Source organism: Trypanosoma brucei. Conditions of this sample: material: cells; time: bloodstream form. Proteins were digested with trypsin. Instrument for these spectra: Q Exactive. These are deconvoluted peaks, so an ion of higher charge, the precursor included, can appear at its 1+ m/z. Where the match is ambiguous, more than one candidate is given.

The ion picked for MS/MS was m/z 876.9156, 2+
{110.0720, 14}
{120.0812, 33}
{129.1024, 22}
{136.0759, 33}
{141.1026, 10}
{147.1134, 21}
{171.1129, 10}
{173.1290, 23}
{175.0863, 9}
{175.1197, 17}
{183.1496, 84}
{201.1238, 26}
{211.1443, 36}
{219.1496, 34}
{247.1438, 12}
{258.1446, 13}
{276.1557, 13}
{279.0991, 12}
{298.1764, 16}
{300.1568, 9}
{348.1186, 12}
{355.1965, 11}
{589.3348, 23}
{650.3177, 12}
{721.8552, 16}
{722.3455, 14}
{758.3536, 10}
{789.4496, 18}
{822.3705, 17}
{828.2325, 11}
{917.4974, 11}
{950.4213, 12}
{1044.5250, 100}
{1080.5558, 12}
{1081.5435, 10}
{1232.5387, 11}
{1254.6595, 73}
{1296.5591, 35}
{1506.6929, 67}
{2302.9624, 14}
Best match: FVPISGW[+15.9949]QGDNM[+15.9949]IEK (prob. 0.70)
Peak assignments: {"120.0812": "imm F", "129.1024": "y1-H2O", "147.1134": "y1", "219.1496": "a2", "247.1438": "b2", "258.1446": "y2-H2O", "276.1557": "y2", "298.1764": "int. PIS", "355.1965": "int. PISG", "650.3177": "y5", "822.3705": "y7", "950.4213": "y8", "1296.5591": "y11", "1506.6929": "y13"}